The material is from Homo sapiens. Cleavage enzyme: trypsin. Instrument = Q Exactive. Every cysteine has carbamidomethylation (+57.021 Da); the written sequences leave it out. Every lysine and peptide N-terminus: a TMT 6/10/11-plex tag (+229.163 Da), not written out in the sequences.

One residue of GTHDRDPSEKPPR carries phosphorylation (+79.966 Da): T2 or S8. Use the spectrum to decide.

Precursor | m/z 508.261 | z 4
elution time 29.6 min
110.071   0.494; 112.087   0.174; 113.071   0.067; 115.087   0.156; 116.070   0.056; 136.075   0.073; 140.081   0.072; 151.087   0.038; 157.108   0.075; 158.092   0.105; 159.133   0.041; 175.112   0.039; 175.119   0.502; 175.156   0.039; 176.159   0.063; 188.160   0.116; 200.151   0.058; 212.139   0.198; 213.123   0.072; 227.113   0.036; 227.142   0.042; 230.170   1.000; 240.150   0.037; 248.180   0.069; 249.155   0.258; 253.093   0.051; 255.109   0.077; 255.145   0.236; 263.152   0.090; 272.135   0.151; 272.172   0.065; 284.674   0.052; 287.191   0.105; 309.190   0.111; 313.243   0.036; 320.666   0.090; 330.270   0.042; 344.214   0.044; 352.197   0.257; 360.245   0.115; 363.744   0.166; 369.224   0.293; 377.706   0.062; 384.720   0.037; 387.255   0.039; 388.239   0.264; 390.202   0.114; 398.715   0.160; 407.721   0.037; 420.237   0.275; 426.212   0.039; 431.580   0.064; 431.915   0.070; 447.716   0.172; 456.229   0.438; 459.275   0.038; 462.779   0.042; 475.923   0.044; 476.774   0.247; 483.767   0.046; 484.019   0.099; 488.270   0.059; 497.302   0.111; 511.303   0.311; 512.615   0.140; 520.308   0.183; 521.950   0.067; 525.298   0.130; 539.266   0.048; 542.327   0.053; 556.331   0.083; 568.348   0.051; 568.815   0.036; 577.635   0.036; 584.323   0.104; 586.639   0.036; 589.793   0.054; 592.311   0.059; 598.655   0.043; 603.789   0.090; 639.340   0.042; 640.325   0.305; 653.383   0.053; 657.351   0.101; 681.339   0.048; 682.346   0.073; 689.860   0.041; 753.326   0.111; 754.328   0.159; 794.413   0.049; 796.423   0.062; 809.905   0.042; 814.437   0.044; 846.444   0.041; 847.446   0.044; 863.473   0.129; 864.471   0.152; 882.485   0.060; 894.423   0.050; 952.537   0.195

A fit to b_2 at 388.239, b_6²⁺ at 456.229 and b_4 at 640.325 is obtained with S8 and not with T2. The site is S8, and the peptide is written GTHDRDPS(+79.97)EKPPR.

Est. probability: 99%
Fragment ions:
- 110.07: imm H
- 112.09: imm R-NH3
- 157.11: y_1-H2O
- 158.09: y_1-NH3
- 175.12: y_1
- 230.17: intact tag
- 253.09: int HD
- 255.15: y_2-NH3
- 263.15: b_3²⁺
- 272.14: int DR
- 272.17: y_2
- 287.19: b_1
- 320.67: b_4²⁺
- 352.20: y_3-NH3
- 360.25: a_2
- 363.74: y_4²⁺
- 369.22: y_3
- 388.24: b_2
- 390.20: b_5-NH3²⁺
- 398.72: b_5²⁺
- 447.72: b_6-NH3²⁺
- 456.23: b_6²⁺
- 462.78: y_6-H3PO4²⁺
- 483.77: precursor-H3PO4⁴⁺
- 484.02: precursor-H3PO4⁴⁺ 13C
- 497.30: a_3
- 511.30: y_7-H3PO4²⁺
- 525.30: b_3
- 539.27: b_8-H3PO4²⁺
- 568.82: y_8-H3PO4²⁺
- 603.79: b_9-H3PO4²⁺
- 640.33: b_4
- 796.42: b_5
- 894.42: b_6-NH3